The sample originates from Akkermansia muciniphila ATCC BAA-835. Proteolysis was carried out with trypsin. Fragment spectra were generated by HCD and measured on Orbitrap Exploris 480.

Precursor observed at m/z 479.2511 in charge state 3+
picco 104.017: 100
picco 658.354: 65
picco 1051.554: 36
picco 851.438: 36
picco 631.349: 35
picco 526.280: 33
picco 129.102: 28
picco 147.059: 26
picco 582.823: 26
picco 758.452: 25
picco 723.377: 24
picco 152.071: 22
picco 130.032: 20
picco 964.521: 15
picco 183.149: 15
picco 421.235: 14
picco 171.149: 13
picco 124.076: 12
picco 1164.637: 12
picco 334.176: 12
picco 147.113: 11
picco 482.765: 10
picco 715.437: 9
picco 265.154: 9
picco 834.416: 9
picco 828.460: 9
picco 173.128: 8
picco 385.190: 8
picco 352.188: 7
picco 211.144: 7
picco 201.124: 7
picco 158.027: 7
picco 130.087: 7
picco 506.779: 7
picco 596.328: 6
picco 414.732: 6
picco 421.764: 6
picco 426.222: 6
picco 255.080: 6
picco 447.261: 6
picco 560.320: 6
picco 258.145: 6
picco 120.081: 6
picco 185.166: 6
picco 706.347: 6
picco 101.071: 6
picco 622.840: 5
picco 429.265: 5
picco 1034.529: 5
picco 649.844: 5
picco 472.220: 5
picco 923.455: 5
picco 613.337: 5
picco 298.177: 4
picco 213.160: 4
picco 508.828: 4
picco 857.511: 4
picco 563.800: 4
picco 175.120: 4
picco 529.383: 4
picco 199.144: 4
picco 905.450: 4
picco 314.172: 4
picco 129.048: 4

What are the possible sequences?
C[Propionamide]PLSIQYREQK
Confidence in the match: fairly high, 90%
Runners-up: none in contention

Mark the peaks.
m/z 1051.554: y8
m/z 851.438: y6
m/z 631.349: y10^2+
m/z 526.280: y8^2+
m/z 129.102: y1-H2O
m/z 147.059: a1
m/z 582.823: y9^2+
m/z 723.377: y5
m/z 964.521: y7
m/z 421.235: y10^3+
m/z 1164.637: y9
m/z 147.113: y1
m/z 482.765: y7^2+
m/z 834.416: y6-NH3
m/z 385.190: b3
m/z 130.087: y1-NH3
m/z 426.222: y6^2+
m/z 560.320: y4
m/z 258.145: y2-NH3
m/z 706.347: y5-NH3
m/z 101.071: immonium Q
m/z 622.840: y10-NH3^2+
m/z 1034.529: y8-NH3
m/z 472.220: b4
m/z 298.177: int(PLS)